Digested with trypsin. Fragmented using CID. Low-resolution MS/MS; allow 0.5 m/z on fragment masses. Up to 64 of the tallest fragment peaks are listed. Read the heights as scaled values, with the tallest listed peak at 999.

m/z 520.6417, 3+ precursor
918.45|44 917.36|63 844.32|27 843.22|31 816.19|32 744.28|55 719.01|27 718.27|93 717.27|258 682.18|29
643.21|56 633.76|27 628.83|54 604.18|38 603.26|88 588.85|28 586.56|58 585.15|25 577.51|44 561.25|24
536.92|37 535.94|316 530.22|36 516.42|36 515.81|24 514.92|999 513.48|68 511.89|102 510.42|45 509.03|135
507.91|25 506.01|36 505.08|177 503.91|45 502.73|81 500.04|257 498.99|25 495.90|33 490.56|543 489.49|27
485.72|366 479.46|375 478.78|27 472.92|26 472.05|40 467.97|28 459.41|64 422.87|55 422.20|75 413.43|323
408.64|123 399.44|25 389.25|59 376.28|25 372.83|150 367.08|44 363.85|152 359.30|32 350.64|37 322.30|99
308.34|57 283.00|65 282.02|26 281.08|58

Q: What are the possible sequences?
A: [+229.1629]-HYLTVNLTTLR
Conf.: 99%

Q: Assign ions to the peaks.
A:
  322.30 b3 2+
  363.85 b4-H2O 2+
  367.08 b1
  372.83 b4 2+
  389.25 y3
  408.64 y7 2+
  413.43 b5-H2O 2+
  479.46 b6 2+
  514.92 precursor-H2O 3+
  530.22 b2
  535.94 b7 2+
  603.26 y5
  604.18 y5 M+1
  643.21 b3
  717.27 y6
  718.27 y6 M+1
  744.28 b4
  917.36 y8
  918.45 y8 M+1